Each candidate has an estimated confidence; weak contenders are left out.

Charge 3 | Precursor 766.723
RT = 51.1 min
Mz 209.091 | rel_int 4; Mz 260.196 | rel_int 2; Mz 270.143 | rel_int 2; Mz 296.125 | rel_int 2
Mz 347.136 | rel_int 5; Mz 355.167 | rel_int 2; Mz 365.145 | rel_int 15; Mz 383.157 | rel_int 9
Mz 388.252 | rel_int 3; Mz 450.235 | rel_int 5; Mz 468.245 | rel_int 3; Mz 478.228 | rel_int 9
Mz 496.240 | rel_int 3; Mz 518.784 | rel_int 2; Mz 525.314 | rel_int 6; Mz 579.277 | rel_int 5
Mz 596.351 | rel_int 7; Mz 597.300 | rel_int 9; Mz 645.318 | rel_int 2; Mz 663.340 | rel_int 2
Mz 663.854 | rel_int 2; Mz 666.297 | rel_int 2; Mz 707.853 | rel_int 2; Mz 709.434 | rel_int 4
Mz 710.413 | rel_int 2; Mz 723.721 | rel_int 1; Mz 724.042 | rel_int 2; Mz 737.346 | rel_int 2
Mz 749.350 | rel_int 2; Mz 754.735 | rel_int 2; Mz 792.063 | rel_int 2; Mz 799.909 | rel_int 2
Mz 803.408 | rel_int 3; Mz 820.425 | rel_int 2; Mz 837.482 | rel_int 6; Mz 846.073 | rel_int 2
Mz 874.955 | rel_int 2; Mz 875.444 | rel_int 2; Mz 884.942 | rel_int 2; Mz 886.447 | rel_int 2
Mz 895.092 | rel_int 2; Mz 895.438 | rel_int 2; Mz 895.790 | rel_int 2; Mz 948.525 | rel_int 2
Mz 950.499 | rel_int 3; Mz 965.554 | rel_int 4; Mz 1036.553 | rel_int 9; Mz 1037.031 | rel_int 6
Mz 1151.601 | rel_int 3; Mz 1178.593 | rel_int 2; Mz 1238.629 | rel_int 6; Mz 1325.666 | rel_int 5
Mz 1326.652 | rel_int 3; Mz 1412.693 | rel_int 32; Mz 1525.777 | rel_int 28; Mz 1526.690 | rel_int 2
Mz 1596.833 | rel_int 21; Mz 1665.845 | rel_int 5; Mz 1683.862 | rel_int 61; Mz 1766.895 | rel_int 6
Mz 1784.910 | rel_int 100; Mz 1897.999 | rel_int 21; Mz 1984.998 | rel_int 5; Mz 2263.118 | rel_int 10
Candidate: EPSSLTSALSSSDAQQIAHQLK - firm, 99%
Formula: C96H160N28O37 | Share of listed intensity explained: 75% | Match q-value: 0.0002 | Source protein: Regulatory protein zeste (prod, Q7JNE1) | Precursor neutral mass: 2297.147 Da
Peaks accounted for:
1784.91,y(17)
1683.86,y(16)
1412.69,y(13)
1525.78,y(14)
1898.00,y(18)
1596.83,y(15)
383.16,b(4)-H2O
1036.55,y(20) 2+
596.35,y(5)
1238.63,y(11)
525.31,y(4)
837.48,y(7)
1766.90,y(17)-H2O
1665.85,y(16)-H2O
1985.00,y(19)
1325.67,y(12)
965.55,y(8)
709.43,y(6)
209.09,b(2)-H2O
1151.60,y(10)
496.24,b(5)-H2O
388.25,y(3)
663.34,y(12) 2+
260.20,y(2)
296.13,b(3)-H2O
886.45,b(9)
948.53,y(8)-NH3

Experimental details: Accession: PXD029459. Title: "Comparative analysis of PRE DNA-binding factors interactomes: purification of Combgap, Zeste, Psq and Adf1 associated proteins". Biological source: Drosophila melanogaster. Experimental condition: strain: S2 cells; material: nuclear extract; extract: immunoprecipitation eluate. Enzymatic digestion was performed using trypsin. Which instrument? Orbitrap Fusion Lumos.